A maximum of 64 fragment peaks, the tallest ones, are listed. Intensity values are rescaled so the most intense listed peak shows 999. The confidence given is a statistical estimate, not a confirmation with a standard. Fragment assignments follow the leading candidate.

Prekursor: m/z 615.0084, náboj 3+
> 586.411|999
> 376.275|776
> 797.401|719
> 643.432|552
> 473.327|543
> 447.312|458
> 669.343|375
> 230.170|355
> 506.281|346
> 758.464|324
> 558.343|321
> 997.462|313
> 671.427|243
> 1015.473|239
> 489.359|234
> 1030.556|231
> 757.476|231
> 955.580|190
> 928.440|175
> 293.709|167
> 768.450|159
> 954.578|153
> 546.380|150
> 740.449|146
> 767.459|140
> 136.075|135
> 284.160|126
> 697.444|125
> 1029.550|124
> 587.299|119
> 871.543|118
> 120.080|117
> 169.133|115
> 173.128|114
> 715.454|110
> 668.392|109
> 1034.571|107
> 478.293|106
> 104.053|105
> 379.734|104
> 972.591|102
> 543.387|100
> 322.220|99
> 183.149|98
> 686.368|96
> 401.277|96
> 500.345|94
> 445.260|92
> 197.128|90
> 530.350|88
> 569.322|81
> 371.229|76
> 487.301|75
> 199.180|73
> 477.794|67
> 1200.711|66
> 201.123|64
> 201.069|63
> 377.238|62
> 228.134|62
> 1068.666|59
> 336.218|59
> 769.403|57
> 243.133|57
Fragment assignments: 104.053 = immonium M; 120.080 = immonium F; 136.075 = immonium Y; 173.128 = SL-CO internal; 201.123 = SL internal; 230.170 = intact tag; 243.133 = LE internal; 293.709 = y3++; 376.275 = y1; 377.238 = b1; 489.359 = y2; 506.281 = b2; 586.411 = y3; 669.343 = b3; 697.444 = y4-H2O; 715.454 = y4; 769.403 = a4; 797.401 = b4; 928.440 = b5; 997.462 = b6-H2O; 1015.473 = b6
Candidate: [TMT6plex]-FEYQMSLEPIK[TMT6plex], 0.99
Modified residues: a TMT 6/10/11-plex tag on the N-terminus and a TMT 6/10/11-plex tag on K11
Chemical formula: C80[13C]8H137N15[15N]2O23S
Precursor mass error: +1.7 ppm
Explained intensity: 46%
Cleavages seen: 10 of 10
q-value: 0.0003
From protein: VWFA domain-containing protein (ITGA1, A0ABI7XSL0)
Position in protein: 546-556
Protein's organism: Felis catus
Measured neutral mass: 1842.003 Da
Looks chimeric with: [TMT6plex]-SQIISLTLNPVAK[TMT6plex], charge 3, m/z 614.72; its peaks: 445.260 = b2; 447.312 = y2; 546.380 = y3; 558.343 = b3; 643.432 = y4; 671.427 = b4; 757.476 = y5; 758.464 = b5; 871.543 = b6; 972.591 = b7

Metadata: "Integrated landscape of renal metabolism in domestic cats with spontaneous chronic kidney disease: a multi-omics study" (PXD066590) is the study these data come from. This one is from Felis catus. The sample: material: kidney medulla. Digestion of the proteins employed trypsin. Analysis was carried out on Orbitrap Fusion Lumos.